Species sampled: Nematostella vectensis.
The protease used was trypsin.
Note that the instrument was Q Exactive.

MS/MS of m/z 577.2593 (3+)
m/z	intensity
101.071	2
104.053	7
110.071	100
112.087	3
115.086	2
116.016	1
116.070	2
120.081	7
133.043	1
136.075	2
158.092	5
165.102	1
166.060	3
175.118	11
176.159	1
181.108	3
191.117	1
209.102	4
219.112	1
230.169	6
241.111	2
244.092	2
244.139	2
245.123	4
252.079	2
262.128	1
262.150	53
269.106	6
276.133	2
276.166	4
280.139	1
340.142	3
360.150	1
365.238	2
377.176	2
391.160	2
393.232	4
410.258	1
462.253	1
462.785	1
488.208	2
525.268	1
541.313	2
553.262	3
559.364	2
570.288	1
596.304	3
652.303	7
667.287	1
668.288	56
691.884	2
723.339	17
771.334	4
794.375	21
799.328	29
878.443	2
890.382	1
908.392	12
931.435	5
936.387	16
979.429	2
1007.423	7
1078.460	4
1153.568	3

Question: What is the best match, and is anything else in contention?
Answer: [TMT6plex]-YC[Carbamidomethyl]DMHAAFQDSR, probability 0.99

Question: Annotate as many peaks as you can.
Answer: 175.118 -> y1 +R | 262.150 -> y2 +S | 377.176 -> y3 +D | 652.303 -> y5 +FQ | 723.339 -> y6 +A | 794.375 -> y7 +A | 931.435 -> y8 +H | 393.232 -> b1 +[TMT6plex]-Y | 553.262 -> b2 +C[Carbamidomethyl] | 668.288 -> b3 +D | 799.328 -> b4 +M | 936.387 -> b5 +H | 1007.423 -> b6 +A | 1078.460 -> b7 +A | 158.092 -> y1-NH3 | 244.139 -> y2-H2O | 245.123 -> y2-NH3 | 360.150 -> y3-NH3 | 488.208 -> y4-NH3 | 365.238 -> a1 | 525.268 -> a2 | 771.334 -> a4 | 908.392 -> a5 | 979.429 -> a6 | 181.108 -> int HA-CO | 191.117 -> int AF-CO | 209.102 -> int HA | 219.112 -> int AF | 241.111 -> int MH-CO | 244.092 -> int QD | 269.106 -> int MH | 276.133 -> int FQ | 280.139 -> int HAA | 340.142 -> int MHA | 391.160 -> int FQD | 101.071 -> immonium Q | 104.053 -> immonium M | 110.071 -> immonium H | 112.087 -> immonium R-NH3 | 120.081 -> immonium F | 133.043 -> immonium C(cam) | 136.075 -> immonium Y | 230.169 -> cleaved tag

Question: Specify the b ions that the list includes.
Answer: b1, b2, b3, b4, b5, b6 and b7.